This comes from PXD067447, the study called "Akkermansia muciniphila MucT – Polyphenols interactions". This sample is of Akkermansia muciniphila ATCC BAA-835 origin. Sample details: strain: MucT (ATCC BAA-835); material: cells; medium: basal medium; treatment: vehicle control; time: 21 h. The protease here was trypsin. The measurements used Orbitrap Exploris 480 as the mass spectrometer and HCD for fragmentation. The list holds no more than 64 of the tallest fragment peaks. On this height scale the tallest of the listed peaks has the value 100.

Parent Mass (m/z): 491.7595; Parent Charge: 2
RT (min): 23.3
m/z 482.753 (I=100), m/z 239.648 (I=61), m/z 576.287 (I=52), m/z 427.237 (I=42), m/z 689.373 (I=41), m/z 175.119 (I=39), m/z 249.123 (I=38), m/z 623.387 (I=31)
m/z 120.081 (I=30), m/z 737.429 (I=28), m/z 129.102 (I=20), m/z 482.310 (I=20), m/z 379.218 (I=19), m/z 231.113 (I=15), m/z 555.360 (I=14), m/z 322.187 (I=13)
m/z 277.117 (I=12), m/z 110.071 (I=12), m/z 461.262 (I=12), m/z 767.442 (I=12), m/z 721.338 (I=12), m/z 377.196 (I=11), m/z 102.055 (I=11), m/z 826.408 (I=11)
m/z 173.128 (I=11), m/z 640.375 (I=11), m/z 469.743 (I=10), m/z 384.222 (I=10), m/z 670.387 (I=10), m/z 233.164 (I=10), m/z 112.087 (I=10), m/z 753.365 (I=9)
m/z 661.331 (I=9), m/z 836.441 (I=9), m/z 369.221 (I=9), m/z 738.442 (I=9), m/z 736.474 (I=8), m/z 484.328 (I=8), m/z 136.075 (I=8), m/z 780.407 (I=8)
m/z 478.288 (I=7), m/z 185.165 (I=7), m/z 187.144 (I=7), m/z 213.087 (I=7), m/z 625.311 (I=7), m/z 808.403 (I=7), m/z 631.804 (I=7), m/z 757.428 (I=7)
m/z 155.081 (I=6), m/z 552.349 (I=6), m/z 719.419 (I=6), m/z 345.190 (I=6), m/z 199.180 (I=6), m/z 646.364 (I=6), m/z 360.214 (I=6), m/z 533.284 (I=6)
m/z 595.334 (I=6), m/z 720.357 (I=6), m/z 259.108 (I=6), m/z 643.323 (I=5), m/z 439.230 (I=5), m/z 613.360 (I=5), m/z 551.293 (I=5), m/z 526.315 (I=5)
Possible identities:
1. EFIDRFR | secure
Mods: none
Monoisotopic mass: 981.5032 Da
Explained intensity: 48%
Cleavages seen: 5 of 6
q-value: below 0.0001
Identified fragments: 102.055 is a1+ | 112.087 is Imm-R-NH3 | 120.081 is Imm-F | 175.119 is y1+ | 249.123 is a2+ | 259.108 is b2-H2O+ | 277.117 is b2+ | 322.187 is y2+ | 345.190 is y5-NH3++ | 427.237 is y6++ | 461.262 is y3-NH3+ | 478.288 is y3+ | 482.753 is prec-H2O++ | 576.287 is y4-NH3+ | 643.323 is b5-H2O+ | 661.331 is b5+ | 689.373 is y5-NH3+ | 780.407 is a6+ | 808.403 is b6+ | 836.441 is y6-NH3+
Likely interfering peptide: KPVVGAAIPGTPLPR, charge 3, m/z 491.64; its peaks: 482.310 is y4+ | 552.349 is b6+ | 623.387 is b7+ | 640.375 is y6+ | 736.474 is b8+ | 737.429 is y7+